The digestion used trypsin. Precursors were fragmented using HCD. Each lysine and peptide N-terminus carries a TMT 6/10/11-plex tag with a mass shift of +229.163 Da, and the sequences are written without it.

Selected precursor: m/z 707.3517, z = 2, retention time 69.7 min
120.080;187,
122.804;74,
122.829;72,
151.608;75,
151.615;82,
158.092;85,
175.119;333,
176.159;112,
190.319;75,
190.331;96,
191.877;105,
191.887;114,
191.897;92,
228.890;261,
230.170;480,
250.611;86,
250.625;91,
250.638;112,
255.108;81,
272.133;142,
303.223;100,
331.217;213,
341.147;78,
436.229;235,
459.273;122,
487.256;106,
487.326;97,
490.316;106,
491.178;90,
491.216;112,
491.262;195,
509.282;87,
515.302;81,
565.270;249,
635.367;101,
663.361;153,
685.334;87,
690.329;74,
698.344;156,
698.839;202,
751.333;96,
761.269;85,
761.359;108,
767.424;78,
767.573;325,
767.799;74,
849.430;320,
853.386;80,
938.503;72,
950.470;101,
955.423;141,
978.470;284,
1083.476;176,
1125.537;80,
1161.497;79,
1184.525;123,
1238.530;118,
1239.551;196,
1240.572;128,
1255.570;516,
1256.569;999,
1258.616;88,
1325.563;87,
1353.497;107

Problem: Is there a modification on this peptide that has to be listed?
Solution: None to report.

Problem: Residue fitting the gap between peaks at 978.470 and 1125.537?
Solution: The residue matching the gap of 147.067 is phenylalanine (F), residue mass 147.068.

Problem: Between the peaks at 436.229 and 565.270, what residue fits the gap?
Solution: A difference of 129.041 is observed; it matches glutamate (E), residue mass 129.043.

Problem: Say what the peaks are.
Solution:
| m/z | ion |
|---|---|
| 175.119 | y1 |
| 436.229 | y3 |
| 565.270 | y4 |
| 751.333 | y6 |
| 955.423 | y8 |
| 1083.476 | y9 |
| 331.217 | b1 |
| 459.273 | b2 |
| 663.361 | b4 |
| 849.430 | b6 |
| 978.470 | b7 |
| 1125.537 | b8 |
| 158.092 | y1-NH3 |
| 272.133 | y2-NH3 |
| 303.223 | a1 |
| 635.367 | a4 |
| 950.470 | a7 |
| 698.344 | p-H2O++ |
| 698.839 | p-NH3++ |
| 120.080 | immonium F |
| 230.170 | whole tag |

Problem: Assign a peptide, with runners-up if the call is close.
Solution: TQGFGEEFNR (0.99)

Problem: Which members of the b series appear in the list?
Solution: b1, b2, b4, b6, b7 and b8.